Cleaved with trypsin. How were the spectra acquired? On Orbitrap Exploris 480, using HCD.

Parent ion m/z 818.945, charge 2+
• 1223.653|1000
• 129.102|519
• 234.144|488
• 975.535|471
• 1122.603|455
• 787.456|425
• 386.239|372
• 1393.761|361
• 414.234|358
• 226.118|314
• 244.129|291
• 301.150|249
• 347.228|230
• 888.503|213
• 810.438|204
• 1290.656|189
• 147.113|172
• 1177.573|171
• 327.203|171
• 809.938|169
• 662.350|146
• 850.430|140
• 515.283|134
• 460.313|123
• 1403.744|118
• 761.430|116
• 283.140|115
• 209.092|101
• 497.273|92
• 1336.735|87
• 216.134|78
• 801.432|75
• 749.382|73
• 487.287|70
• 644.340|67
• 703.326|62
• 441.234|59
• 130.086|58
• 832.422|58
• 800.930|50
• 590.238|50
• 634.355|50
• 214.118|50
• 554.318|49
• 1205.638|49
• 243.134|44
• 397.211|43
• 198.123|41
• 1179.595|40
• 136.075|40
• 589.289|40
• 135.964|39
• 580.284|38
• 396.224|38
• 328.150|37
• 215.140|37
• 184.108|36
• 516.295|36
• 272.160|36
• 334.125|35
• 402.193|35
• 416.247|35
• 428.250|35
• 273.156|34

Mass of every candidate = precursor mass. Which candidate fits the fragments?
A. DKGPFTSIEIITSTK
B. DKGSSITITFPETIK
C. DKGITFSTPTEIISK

Chosen: C (DKGITFSTPTEIISK).

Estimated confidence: near certain, 99%
Peaks accounted for: y1-H2O at 129.102, y1-NH3 at 130.086, y1 at 147.113, int IT at 215.140, a2 at 216.134, b2-H2O at 226.118, y2 at 234.144, int EI at 243.134, b2 at 244.129, int GIT at 272.160, a3 at 273.156, b3-H2O at 283.140, b3 at 301.150, int PTE at 328.150, y3 at 347.228, a4 at 386.239, b4-H2O at 396.224, b4-NH3 at 397.211, b4 at 414.234, int PTEI at 441.234, y4 at 460.313, a5 at 487.287, b5-H2O at 497.273, b5 at 515.283, int PTEII at 554.318, b11-H2O 2+ at 580.284, b11 2+ at 589.289, a6 at 634.355, b6-H2O at 644.340, b6 at 662.350, b7 at 749.382, y14 2+ at 761.430, y7 at 787.456, p-H2O 2+ at 809.938, p-H2O 2+ isotope at 810.438, b8-H2O at 832.422, b8 at 850.430, y8 at 888.503, y9 at 975.535, y10 at 1122.603, b11 at 1177.573, y11-H2O at 1205.638, y11 at 1223.653, b12 at 1290.656, y12 at 1336.735, y13 at 1393.761, b13 at 1403.744